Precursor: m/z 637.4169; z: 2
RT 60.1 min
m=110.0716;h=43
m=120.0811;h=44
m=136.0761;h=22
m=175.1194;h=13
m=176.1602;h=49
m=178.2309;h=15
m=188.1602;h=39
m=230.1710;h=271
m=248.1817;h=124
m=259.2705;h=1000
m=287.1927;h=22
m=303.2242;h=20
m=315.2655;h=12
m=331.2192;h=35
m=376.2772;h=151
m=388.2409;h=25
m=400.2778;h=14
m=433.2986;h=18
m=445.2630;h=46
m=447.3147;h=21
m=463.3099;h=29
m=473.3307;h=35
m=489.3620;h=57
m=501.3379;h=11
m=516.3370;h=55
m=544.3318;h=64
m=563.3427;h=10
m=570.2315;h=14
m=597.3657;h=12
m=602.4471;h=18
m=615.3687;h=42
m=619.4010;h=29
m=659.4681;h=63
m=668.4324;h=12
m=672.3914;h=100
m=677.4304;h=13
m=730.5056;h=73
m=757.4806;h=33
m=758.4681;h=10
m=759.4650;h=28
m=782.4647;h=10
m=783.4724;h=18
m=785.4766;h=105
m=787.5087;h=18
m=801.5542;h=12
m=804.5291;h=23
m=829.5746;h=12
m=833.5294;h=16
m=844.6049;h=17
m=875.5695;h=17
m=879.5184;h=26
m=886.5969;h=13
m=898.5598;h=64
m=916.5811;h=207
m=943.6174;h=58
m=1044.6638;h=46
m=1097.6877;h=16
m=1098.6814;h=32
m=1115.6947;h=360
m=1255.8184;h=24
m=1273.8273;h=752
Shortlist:
- (+229.16)-TGGVAGLLK(+229.16) (prob. 99%)
Mods: a TMT 6/10/11-plex tag on the N-terminus and a TMT 6/10/11-plex tag on K9
Elemental formula: C52[13C]8H106N12[15N]2O15
Calculated mass: 1272.8171 Da
Explained intensity: 45%
Bond coverage: 8 of 8
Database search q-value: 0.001
Precursor neutral mass: 1272.819 Da
Termini: one end was not made by the enzyme
Order not shown by the fragments: none
Annotated peaks: 1273.83 precursor | 230.17 cleaved tag | 376.28 y1 | 785.48 b7 | 672.39 b6 | 730.51 y5 | 544.33 b4 | 898.56 b8 | 659.47 y4 | 943.62 y8 | 489.36 y2 | 516.34 a4 | 445.26 b3 | 615.37 b5 | 331.22 b1 | 757.48 a7 | 388.24 b2 | 303.22 a1 | 602.45 y3 | 886.60 y7 | 829.57 y6

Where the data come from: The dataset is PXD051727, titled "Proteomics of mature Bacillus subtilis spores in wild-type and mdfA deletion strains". This sample is of Bacillus subtilis PY79 origin. Recorded for this sample: strain: PY79; material: mature spores; extract: high pH reversed-phase peptide fraction; fraction: 7. Peptides were generated by digestion with trypsin. The instrument was Orbitrap Fusion.